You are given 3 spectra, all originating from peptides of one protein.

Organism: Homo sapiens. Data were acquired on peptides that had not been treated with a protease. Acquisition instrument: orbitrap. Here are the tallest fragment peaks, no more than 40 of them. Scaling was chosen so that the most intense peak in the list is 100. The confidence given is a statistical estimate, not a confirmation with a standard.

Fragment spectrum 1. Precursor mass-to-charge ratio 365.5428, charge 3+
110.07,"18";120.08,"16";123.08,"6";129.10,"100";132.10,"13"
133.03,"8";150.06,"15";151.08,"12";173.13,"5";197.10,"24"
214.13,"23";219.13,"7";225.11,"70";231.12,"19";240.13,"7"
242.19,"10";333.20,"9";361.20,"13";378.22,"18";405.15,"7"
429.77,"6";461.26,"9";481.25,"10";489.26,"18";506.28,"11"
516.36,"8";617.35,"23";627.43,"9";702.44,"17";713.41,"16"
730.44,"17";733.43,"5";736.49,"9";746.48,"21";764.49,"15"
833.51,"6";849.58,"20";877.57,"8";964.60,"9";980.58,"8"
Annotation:
120.08	imm(F)
150.06	y(1)+
197.10	b(2)-NH3+
214.13	b(2)+
231.12	y(4)-NH3++
333.20	a(3)+
361.20	b(3)+
429.77	b(7)++
461.26	a(4)+
489.26	b(4)+
617.35	b(5)+
702.44	a(6)+
713.41	b(6)-NH3+
730.44	b(6)+
Ranking:
1) GRFQKIKSM [near certain]

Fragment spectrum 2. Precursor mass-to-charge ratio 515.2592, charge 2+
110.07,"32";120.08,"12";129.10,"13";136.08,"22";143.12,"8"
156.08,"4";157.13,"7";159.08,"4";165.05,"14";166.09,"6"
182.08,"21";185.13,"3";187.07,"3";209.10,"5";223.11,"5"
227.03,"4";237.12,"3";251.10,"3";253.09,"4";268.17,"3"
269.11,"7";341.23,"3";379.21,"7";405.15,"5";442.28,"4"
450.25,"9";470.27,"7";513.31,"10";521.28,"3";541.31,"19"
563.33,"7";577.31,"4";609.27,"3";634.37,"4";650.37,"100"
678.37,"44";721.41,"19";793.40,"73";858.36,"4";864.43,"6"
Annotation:
110.07	imm(H)
120.08	imm(F)
157.13	a(2)+
159.08	int(DA-CO)
166.09	y(1)+
185.13	b(2)+
187.07	int(DA)
209.10	int(AH)
237.12	y(2)+
253.09	int(HD)
341.23	b(3)+
442.28	a(4)+
470.27	b(4)+
513.31	a(5)+
541.31	b(5)+
650.37	a(6)+
678.37	b(6)+
793.40	b(7)+
864.43	b(8)+
Ranking:
1) ALREAHDAF [near certain]
Probable co-eluting peptide: LQHALAQSY (2+), giving y(1)+ 182.08, y(2)+ 269.11, b(3)+ 379.21, b(4)+ 450.25, b(5)+ 563.33, b(6)+ 634.37

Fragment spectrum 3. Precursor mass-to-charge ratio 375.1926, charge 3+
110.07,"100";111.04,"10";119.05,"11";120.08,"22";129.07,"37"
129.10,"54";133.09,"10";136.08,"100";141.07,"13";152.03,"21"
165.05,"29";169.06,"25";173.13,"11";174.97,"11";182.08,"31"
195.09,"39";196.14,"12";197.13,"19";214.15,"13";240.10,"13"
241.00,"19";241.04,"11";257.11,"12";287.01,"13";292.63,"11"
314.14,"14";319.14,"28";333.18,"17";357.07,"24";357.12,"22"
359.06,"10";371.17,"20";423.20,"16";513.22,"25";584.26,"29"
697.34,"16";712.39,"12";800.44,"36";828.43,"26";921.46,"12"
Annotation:
110.07	imm(H)
136.08	imm(Y)
169.06	b(2)-NH3+
182.08	y(1)+
195.09	int(HG)
257.11	y(4)++
292.63	y(5)++
319.14	y(2)+
513.22	y(4)+
584.26	y(5)+
697.34	y(6)+
921.46	y(8)-NH3+
Ranking:
1) GQQLLAHGHY [near certain]

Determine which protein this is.
Spectrin alpha chain, non-erythrocytic 1 (SPTAN1, Q13813).